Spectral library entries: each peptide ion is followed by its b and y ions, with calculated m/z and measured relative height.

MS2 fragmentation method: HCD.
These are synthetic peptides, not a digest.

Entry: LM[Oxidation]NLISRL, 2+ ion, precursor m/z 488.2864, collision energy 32
132.102 3 y1
261.127 16 b2
288.203 3 y2
375.170 17 b3
375.235 27 y3
422.739 1 b7^2+
431.744 5 y7^2+
488.319 51 y4
601.403 21 y5
715.446 100 y6
862.482 12 y7

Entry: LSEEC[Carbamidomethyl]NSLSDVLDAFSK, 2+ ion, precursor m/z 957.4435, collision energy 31
147.113 9 y1
201.123 17 b2
234.145 37 y2
330.166 12 b3
381.213 36 y3
452.250 43 y4
459.209 20 b4
567.277 44 y5
619.239 9 b5
680.361 43 y6
728.343 6 y13^2+
733.282 7 b6
779.430 22 y7
792.864 2 y14^2+
820.314 11 b7
857.385 2 y15^2+
894.457 31 y8
900.901 1 y16^2+
933.398 5 b8
981.489 100 y9
1020.430 2 b9
1094.573 41 y10
1135.457 5 b10
1181.605 40 y11
1234.526 3 b11
1295.648 33 y12
1347.610 1 b12
1455.678 25 y13
1584.721 7 y14
1713.764 2 y15

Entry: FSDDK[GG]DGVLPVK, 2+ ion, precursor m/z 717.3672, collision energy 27
147.113 19 y1
235.108 10 b2
246.181 5 y2
343.234 100 y3
350.135 4 b3
456.318 26 y4
465.162 7 b4
485.290 3 y8^2+
542.803 5 y9^2+
555.386 2 y5
594.780 1 b10^2+
600.317 13 y10^2+
612.408 17 y6
643.833 17 y11^2+
707.299 8 b5
727.435 22 y7
822.326 8 b6
879.348 1 b7
969.573 9 y8
978.416 13 b8
1084.600 7 y9
1091.500 26 b9
1188.553 1 b10
1199.627 10 y10
1286.659 4 y11
1287.622 6 b11

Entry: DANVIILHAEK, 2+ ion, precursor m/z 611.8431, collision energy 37
147.113 18 y1
187.071 56 b2
276.155 6 y2
301.114 100 b3
347.193 28 y3
400.183 36 b4
412.255 2 y7^2+
484.251 64 y4
513.267 9 b5
518.811 2 y9^2+
597.336 39 y5
626.351 3 b6
710.420 50 y6
823.504 62 y7
922.572 13 y8
1036.615 6 y9

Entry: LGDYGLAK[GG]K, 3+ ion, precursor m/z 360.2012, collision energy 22
147.113 8 y1
171.113 12 b2
230.648 11 y3^2+
286.140 14 b3
287.190 4 y4^2+
315.700 1 y5^2+
389.251 30 y2
397.232 26 y6^2+
449.203 7 b4
454.745 22 y7^2+
460.288 100 y3
483.256 29 y8^2+
506.225 61 b5
573.372 33 y4
619.309 10 b6
630.393 49 y5
690.346 1 b7
793.457 8 y6
908.484 4 y7

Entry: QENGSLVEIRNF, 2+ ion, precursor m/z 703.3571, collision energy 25
166.086 6 y1
258.108 24 b2
280.129 4 y2
372.151 8 b3
429.173 3 b4
436.230 43 y3
516.205 5 b5
549.314 42 y4
563.796 2 b10^2+
620.818 10 b11^2+
629.289 5 b6
678.357 100 y5
728.357 4 b7
777.425 76 y6
857.400 4 b8
890.509 45 y7
970.484 4 b9
977.541 19 y8
1034.563 29 y9
1126.585 3 b10
1148.606 53 y10
1277.648 6 y11

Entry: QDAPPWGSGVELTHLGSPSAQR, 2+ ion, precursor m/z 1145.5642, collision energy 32
175.119 5 y1
244.093 4 b2
315.130 6 b3
412.183 2 b4
558.299 14 y5
645.331 6 y6
695.315 2 b6
702.353 22 y7
726.384 1 y14^2+
752.336 2 b7
798.410 2 y16^2+
815.437 11 y8
891.450 2 y17^2+
939.977 9 y18^2+
952.496 15 y9
988.503 100 y19^2+
1024.021 20 y20^2+
1053.544 12 y10
1081.535 2 y21^2+
1166.628 7 y11
1295.670 6 y12
1451.760 5 y14
1538.792 4 y15
1595.814 8 y16
1878.946 2 y18